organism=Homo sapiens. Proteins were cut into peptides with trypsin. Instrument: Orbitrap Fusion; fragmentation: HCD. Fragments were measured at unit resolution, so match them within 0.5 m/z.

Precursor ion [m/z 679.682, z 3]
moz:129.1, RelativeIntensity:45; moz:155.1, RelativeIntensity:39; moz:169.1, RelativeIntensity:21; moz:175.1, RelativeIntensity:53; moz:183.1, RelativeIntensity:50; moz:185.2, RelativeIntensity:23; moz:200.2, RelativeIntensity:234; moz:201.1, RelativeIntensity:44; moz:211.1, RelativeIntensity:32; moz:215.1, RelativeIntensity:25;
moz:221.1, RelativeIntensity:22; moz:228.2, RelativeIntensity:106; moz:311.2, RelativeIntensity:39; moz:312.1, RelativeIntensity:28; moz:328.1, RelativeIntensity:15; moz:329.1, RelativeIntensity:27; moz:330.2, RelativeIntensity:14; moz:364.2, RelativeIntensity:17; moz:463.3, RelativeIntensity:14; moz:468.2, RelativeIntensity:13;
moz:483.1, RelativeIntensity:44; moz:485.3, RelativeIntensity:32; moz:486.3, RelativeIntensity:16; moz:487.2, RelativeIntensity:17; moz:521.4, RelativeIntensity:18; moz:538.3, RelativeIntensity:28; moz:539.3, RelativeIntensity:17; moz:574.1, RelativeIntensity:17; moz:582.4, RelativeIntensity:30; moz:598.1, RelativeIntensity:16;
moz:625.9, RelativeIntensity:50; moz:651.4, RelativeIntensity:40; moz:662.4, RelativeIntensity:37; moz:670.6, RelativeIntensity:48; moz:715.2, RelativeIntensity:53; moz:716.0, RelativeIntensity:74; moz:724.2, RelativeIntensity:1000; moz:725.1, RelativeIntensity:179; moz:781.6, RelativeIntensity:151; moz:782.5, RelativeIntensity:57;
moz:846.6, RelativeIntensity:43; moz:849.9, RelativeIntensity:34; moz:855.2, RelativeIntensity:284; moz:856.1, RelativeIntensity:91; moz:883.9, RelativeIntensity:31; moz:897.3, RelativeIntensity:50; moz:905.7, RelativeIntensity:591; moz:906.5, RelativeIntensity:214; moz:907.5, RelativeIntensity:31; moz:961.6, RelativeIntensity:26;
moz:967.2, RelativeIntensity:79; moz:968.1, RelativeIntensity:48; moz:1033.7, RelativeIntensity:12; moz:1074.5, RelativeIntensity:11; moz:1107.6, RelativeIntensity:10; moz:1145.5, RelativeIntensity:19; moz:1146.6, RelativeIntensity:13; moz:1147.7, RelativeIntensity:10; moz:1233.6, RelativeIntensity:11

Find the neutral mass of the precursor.
It comes to 2036.024 Da, via (m/z − 1.00728) × 3.

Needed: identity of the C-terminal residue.
Arginine, written R.

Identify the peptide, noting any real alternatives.
NLTFDPVSANRHFYLSR
Reliability: almost certain, 99%

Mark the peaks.
724.2 -> y12²⁺; 905.7 -> y15²⁺; 855.2 -> y14²⁺; 200.2 -> a2; 781.6 -> y13²⁺; 228.2 -> b2; 175.1 -> y1; 625.9 -> y10²⁺; 483.1 -> y12³⁺; 311.2 -> b3-H2O; 211.1 -> b2-NH3; 582.4 -> y9²⁺; 538.3 -> y4; 329.1 -> b3; 961.6 -> y7-NH3